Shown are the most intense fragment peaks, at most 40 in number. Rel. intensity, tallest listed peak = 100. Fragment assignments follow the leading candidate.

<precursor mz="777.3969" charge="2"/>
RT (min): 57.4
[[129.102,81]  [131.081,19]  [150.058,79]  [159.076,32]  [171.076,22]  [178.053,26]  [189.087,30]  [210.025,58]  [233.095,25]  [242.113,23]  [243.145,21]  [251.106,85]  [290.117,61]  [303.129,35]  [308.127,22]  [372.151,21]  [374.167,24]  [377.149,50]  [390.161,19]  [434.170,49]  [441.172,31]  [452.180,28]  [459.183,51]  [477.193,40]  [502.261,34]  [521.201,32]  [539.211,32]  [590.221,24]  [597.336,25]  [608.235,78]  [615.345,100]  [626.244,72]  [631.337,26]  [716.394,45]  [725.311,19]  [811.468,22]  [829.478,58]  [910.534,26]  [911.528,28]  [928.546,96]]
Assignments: 150.058 is y1 | 251.106 is y2 | 308.127 is y3 | 452.180 is y5 | 539.211 is y6 | 626.244 is y7 | 725.311 is y8 | 189.087 is b2 | 374.167 is b4 | 502.261 is b5 | 615.345 is b6 | 716.394 is b7 | 829.478 is b8 | 928.546 is b9 | 233.095 is y2-H2O | 290.117 is y3-H2O | 377.149 is y4-H2O | 434.170 is y5-H2O | 521.201 is y6-H2O | 608.235 is y7-H2O | 171.076 is b2-H2O | 242.113 is b3-H2O | 597.336 is b6-H2O | 811.468 is b8-H2O | 910.534 is b9-H2O | 131.081 is internal-SA-CO | 159.076 is internal-SA | 243.145 is internal-NK | 303.129 is internal-GSGT
Assignment: TSANKITLVSSGSGTM, confident
Monoisotopic mass: 1552.7767 Da; Precursor error: +1.7 ppm; Share of listed intensity explained: 75%; Source protein: Flotillin-1 (FLOT1, O75955); Position in protein: 373-388; Species: Homo sapiens

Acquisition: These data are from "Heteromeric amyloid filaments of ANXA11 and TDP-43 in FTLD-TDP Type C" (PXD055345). The sample derives from Homo sapiens. The sample: material: prefrontal cortex, sarkosyl-insoluble filament extract; clinical group: FTLD-TDP type C; extract: sarkosyl-insoluble, chymotrypsin digest; fraction: 3. Enzyme: chymotrypsin. The instrument was Q Exactive Plus, and the fragmentation method was HCD.